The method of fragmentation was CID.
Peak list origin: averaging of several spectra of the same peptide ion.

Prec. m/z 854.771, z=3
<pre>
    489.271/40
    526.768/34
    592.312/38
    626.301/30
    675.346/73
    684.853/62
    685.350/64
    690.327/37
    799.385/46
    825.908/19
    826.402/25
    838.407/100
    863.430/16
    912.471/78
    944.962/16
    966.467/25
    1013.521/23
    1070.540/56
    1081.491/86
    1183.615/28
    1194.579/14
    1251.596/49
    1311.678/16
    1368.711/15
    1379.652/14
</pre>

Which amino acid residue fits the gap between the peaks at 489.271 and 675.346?
With a residue mass of 186.079, tryptophan (W) matches the gap of 186.075.

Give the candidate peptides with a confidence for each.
{"VPYDPNLITGIQGLN[+0.9840]QYWSNIR": 0.95}

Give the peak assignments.
489.271: y4; 626.301: y10^2+; 675.346: y5; 690.327: y11^2+; 799.385: b7; 825.908: y14^2+; 826.402: y14^2+ isotope; 838.407: y6; 912.471: b8; 966.467: y7; 1013.521: b9; 1070.540: b10; 1081.491: y8; 1183.615: b11; 1194.579: y9; 1251.596: y10; 1311.678: b12; 1368.711: b13; 1379.652: y11